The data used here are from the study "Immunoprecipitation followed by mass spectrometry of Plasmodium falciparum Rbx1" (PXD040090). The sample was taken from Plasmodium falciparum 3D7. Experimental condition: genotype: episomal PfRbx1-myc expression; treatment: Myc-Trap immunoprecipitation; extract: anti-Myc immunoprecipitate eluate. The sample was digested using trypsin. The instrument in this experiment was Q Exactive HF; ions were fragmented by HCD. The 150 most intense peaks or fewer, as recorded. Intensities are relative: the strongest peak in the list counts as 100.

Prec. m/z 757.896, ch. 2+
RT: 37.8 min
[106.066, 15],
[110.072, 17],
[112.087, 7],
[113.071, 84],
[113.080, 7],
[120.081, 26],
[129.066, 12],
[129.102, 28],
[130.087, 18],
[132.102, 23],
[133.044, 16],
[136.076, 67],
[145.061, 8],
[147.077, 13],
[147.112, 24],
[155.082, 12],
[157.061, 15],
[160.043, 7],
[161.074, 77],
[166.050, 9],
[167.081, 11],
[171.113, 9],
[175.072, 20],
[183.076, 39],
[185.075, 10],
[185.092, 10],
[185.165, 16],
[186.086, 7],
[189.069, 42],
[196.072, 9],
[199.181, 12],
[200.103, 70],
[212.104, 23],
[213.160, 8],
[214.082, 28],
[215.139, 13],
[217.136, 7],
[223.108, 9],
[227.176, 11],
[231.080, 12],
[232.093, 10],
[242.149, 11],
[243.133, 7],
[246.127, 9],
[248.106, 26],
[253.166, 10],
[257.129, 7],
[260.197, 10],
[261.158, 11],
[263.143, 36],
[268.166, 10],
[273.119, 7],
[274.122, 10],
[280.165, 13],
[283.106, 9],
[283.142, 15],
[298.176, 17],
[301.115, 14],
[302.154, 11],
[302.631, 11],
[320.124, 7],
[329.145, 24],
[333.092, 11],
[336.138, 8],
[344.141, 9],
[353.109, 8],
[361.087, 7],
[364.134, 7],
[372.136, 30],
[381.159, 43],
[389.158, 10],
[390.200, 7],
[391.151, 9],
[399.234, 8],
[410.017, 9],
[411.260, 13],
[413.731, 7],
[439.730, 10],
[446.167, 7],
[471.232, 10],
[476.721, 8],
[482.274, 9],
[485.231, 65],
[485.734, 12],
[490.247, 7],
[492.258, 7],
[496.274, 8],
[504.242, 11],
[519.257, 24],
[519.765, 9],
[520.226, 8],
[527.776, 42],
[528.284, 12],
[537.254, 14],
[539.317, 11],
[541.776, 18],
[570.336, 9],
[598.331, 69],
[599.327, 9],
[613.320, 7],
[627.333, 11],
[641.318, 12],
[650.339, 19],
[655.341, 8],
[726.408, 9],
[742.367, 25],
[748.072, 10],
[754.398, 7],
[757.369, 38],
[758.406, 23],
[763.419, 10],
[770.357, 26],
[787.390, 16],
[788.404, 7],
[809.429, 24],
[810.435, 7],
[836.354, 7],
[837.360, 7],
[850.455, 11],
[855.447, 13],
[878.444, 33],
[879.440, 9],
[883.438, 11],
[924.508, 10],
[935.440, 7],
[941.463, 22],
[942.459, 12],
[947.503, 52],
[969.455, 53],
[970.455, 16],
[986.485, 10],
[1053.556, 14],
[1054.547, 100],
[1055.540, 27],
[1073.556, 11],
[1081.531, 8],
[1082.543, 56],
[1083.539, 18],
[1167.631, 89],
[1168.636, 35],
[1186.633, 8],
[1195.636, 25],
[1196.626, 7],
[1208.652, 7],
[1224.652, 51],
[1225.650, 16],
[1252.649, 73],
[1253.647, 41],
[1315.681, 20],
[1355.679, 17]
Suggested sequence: AQELRPNC[+57.0215]LLGML
Confidence: very high
Calculated monoisotopic mass: 1513.7745 Da; Backbone bonds with an ion: 10 of 12; Protein: Pyruvate kinase (PF3D7_0626800, C6KTA4); Protein positions: 88-100; Precursor neutral mass: 1513.777 Da
Interpreted peaks: 1054.547 a9, 1167.631 a10, 1252.649 b11, 200.103 b2, 598.331 b5, 485.231 b8 2+, 1082.543 b9, 969.455 b8, 1224.652 a11, 1253.647 b11 isotope, 183.076 b2-NH3, 263.143 y2, 1168.636 a10 isotope, 372.136 internal PNC[+57.0215], 1195.636 b10, 809.429 b7, 329.145 b3, 132.102 y1, 941.463 a8, 1315.681 y11, 541.776 b9 2+, 1083.539 b9 isotope, 1225.650 a11 isotope, 970.455 b8 isotope, 133.044 imm(C(cam)), 942.459 a8 isotope, 485.734 b8 2+ isotope, 1073.556 y9, 302.154 y3-H2O, 570.336 a5, 1186.633 y10, 399.234 internal ELR, 476.721 b8-NH3 2+, 810.435 b7 isotope, 112.087 imm(R-NH3)